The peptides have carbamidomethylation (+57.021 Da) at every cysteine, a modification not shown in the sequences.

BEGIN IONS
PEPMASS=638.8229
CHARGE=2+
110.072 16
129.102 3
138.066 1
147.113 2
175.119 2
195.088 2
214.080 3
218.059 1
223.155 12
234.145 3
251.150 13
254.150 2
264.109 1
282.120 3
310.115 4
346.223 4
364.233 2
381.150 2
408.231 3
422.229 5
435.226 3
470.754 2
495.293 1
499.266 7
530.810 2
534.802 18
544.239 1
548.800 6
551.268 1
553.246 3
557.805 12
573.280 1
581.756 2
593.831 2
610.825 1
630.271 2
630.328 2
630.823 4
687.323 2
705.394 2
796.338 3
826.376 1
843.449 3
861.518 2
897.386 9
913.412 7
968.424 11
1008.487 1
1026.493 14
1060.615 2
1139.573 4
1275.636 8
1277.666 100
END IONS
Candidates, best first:
  HLISSSTSTESK | 99%
Monoisotopic mass: 1275.6307 Da
Intensity explained: 26%
Bond coverage: 7 of 11
Protein: 14-3-3 domain-containing protein (ywhaq.L, A0A974CWM6)
Species: Xenopus laevis
Order not fixed by the main ion series: S5-T7, S8-E10
Peak annotations: 110.072 immonium H, 129.102 y1-H2O, 147.113 y1, 223.155 a2, 234.145 y2, 251.150 b2, 346.223 b3-H2O, 364.233 b3, 551.268 y5, 826.376 y8, 913.412 y9, 1008.487 y10-H2O, 1026.493 y10, 1139.573 y11

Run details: organism=Xenopus laevis. Stage NF60 calvaria cleaned with collagenase/trypsin and dried, chondroitinase-treated, then extracted sequentially with 4 M guanidine (E1) and 0.5 M EDTA (E2). SP3 cleanup and trypsin digestion, reversed-phase nanoLC on UltiMate 3000 with Q Exactive HF-X, HCD. Sample conditions: material: calvaria bone (frontoparietal); time: stage NF60 (metamorphic tadpole). Digestion was done with trypsin. Acquisition instrument: Q Exactive HF-X. Peaks come from MaxQuant's processed lists, in which most multiply charged fragments are given as 1+.